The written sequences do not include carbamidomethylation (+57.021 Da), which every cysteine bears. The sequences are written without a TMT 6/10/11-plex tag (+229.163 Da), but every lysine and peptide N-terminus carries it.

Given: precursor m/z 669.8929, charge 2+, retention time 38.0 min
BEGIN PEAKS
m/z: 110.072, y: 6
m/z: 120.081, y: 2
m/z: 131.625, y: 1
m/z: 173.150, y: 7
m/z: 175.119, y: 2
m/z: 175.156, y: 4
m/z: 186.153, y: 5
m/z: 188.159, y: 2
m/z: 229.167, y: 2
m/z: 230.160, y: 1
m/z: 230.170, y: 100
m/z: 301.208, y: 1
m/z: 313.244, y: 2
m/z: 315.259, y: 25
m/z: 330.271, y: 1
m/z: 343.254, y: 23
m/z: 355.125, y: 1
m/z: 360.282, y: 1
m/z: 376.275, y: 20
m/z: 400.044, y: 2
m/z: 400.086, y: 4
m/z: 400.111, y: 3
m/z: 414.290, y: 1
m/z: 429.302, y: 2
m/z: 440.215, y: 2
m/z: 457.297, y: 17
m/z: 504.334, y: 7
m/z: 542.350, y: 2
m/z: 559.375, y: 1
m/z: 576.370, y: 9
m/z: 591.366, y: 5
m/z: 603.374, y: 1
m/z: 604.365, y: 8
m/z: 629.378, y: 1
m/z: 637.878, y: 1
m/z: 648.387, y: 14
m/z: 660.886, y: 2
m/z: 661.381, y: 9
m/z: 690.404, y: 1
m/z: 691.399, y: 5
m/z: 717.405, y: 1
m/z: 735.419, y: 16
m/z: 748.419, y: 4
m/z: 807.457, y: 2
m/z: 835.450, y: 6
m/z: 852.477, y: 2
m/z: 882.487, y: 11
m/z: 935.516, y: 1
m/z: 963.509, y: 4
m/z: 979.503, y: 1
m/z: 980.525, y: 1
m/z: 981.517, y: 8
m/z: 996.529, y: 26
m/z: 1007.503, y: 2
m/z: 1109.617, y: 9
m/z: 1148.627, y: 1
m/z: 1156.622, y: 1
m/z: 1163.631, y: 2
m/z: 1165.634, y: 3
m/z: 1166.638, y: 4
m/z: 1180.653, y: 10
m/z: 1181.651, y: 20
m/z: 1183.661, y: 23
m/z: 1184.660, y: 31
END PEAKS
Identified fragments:
376.28 → y(1)+
504.33 → y(2)+
591.37 → y(3)+
648.39 → y(4)+
735.42 → y(5)+
882.49 → y(6)+
996.53 → y(7)+
343.25 → b(1)+
457.30 → b(2)+
604.37 → b(3)+
691.40 → b(4)+
748.42 → b(5)+
835.45 → b(6)+
963.51 → b(7)+
717.41 → y(5)-H2O+
979.50 → y(7)-NH3+
315.26 → a(1)+
429.30 → a(2)+
576.37 → a(3)+
807.46 → a(6)+
935.52 → a(7)+
660.89 → p-H2O++
661.38 → p-NH3++
120.08 → imm. F
230.17 → intact tag
Plausible peptides:
#1 INFSGSQK	very high
Mods: only the fixed ones
Molecular formula: C54[13C]8H101N13[15N]2O17
Error: +0.3 ppm
Matched intensity: 65%
Backbone bonds with an ion: 7 of 7
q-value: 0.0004
Source protein: CD7 antigen (Predicted) (Cd7, F7F5G3)
Residues: 84-91
Protein's organism: Rattus norvegicus
Neutral mass: 1337.771 Da

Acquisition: Sampled organism(s): Rattus norvegicus. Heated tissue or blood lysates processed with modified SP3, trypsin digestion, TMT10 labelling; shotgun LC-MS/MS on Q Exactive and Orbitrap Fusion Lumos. enzyme=trypsin. Fragment ions were generated by HCD.